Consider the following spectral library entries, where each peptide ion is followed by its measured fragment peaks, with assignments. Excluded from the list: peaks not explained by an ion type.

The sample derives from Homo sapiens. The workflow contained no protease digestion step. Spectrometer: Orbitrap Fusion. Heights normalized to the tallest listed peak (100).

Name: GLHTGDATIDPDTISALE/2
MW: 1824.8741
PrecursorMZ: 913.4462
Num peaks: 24
110.070 2 Imm-H
261.144 3 y2
290.161 1 b3-H2O
296.124 2 internal PDT-H2O
308.172 2 b3
314.134 2 internal PDT
581.267 1 b6
735.342 2 b8-H2O
753.353 2 b8
845.425 2 y8
848.425 2 b9-H2O
866.438 4 b9
960.455 2 y9
963.451 2 b10-H2O
981.464 13 b10
1193.538 2 b12
1276.578 2 b13-H2O
1294.596 4 b13
1407.671 3 b14
1547.731 6 b16-H2O
1565.750 7 b16
1660.816 4 b17-H2O
1678.826 8 b17
1825.880 100 p
Match probability: 99%

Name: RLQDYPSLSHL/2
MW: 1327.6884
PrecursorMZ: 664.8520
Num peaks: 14
110.071 5 Imm-H
269.161 2 y2
496.251 2 b4-NH3
513.278 5 b4
676.341 2 b5
816.423 1 y7
860.425 2 b7
945.512 3 a8
973.508 2 b8
1032.546 2 a9
1042.531 3 b9-H2O
1060.540 7 b9
1197.602 1 b10
1328.696 100 p
Match probability: 99%

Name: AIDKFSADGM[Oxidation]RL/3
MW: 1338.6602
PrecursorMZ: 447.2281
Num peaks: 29
120.081 3 Imm-F
157.133 26 a2
185.129 6 b2
244.129 5 internal DK
271.177 2 y2-NH3
288.203 1 y2
367.197 2 b7²⁺
391.197 3 internal DKF
428.261 12 y4-CH4SO
492.260 10 y4
543.289 7 y5-CH4SO
607.287 13 y5
614.326 4 y6-CH4SO
662.351 3 b6
678.324 4 y6
701.357 11 y7-CH4SO
733.385 2 b7
747.345 1 y7-H2O
765.355 10 y7
848.425 17 y8-CH4SO
894.412 1 y8-H2O
912.424 12 y8
1040.520 4 y9
1091.548 4 y10-CH4SO
1137.536 14 y10-H2O
1155.547 100 y10
1250.621 2 y11-H2O
1268.630 14 y11
1339.668 21 p
Match probability: 99%

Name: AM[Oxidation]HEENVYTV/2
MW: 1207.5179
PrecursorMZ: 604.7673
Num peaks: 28
110.071 10 Imm-H
136.075 41 Imm-Y
201.123 5 y2-H2O
219.134 41 y2
247.110 5 internal YT-H2O
265.118 10 internal YT
267.108 6 internal HE
292.142 4 b3-CH4SO
356.141 4 b3
364.187 5 y3-H2O
382.198 10 y3
421.183 4 b4-CH4SO
485.181 6 b4
486.727 3 y8-H2O²⁺
495.704 9 b8²⁺
510.197 5 internal HEEN
537.719 4 b9-NH3²⁺
614.223 6 b5
664.270 7 b6-CH4SO
728.268 26 b6
763.335 12 b7-CH4SO
799.340 7 a7
827.335 80 b7
926.405 6 b8-CH4SO
990.399 86 b8
1073.427 18 b9-H2O
1091.447 91 b9
1208.525 100 p
Match probability: 99%

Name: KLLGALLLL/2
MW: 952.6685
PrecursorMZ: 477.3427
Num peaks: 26
84.079 12 Imm-K-NH3
86.096 85 Imm-L/I
132.102 32 y1
214.191 2 a2
227.175 3 y2-H2O
242.150 6 internal LGA
242.186 2 b2
245.186 18 y2
284.198 1 internal LLG
327.274 2 a3
337.259 3 b3-H2O
355.233 9 internal LLGA
355.270 2 b3
358.270 2 y3
412.295 2 b4
471.351 2 y4
483.328 13 b5
568.418 8 a6
578.400 3 b6-H2O
596.413 33 b6
681.503 12 a7
691.486 2 b7-H2O
709.497 96 b7
794.582 4 a8
822.580 100 b8
953.674 22 p
Match probability: 98%